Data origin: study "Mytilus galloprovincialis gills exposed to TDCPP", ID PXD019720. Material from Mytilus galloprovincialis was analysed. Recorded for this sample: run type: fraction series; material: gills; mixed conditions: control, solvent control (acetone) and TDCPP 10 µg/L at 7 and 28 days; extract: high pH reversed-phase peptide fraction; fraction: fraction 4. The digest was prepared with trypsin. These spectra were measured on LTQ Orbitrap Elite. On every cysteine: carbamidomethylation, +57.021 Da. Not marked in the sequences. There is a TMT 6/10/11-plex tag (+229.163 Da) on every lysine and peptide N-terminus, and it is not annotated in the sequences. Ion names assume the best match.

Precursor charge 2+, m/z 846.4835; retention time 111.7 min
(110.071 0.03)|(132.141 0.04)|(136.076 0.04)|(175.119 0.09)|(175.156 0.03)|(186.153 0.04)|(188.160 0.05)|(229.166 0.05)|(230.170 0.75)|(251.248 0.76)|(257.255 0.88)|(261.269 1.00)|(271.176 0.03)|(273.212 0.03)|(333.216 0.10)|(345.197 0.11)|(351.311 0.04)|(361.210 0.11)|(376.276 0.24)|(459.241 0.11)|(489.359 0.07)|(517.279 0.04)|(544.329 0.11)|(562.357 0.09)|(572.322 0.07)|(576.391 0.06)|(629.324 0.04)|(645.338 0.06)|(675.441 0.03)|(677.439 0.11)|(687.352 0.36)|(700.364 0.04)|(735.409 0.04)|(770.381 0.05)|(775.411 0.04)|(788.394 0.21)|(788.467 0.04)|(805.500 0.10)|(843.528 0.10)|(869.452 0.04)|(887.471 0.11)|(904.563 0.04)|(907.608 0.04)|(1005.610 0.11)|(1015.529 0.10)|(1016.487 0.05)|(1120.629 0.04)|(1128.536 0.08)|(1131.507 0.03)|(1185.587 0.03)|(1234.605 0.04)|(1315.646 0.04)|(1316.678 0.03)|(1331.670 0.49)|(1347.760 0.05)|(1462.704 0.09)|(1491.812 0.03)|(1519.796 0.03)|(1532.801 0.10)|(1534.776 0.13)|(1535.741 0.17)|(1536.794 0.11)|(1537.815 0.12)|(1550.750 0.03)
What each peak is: y1 +K 376.276; y2 +L 489.359; y3 +S 576.391; y4 +T 677.439; y5 +Q 805.500; y6 +V 904.563; y7 +T 1005.610; y8 +D 1120.629; y10 +NL 1347.760; b1 +D 345.197; b2 +N 459.241; b3 +L 572.322; b4 +D 687.352; b5 +T 788.394; b6 +V 887.471; b7 +Q 1015.529; b10 +TSL 1316.678; y5-NH3 788.467; b5-H2O 770.381; b6-H2O 869.452; b9-H2O 1185.587; a3 544.329; intact tag 230.170
Peptide: DNLDTVQTSLK (99%)
Modified residues: only the fixed ones | Theoretical neutral mass: 1690.9507 Da | Precursor error: +1.0 ppm | Explained intensity: 35% | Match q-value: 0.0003 | Source protein: Eukaryotic translation initiation factor 3 subunit M (MGAL_10B009980, A0A8B6FAS4) | Residues: 362-372 | Taxon: Mytilus galloprovincialis | Residues the ladder does not order: none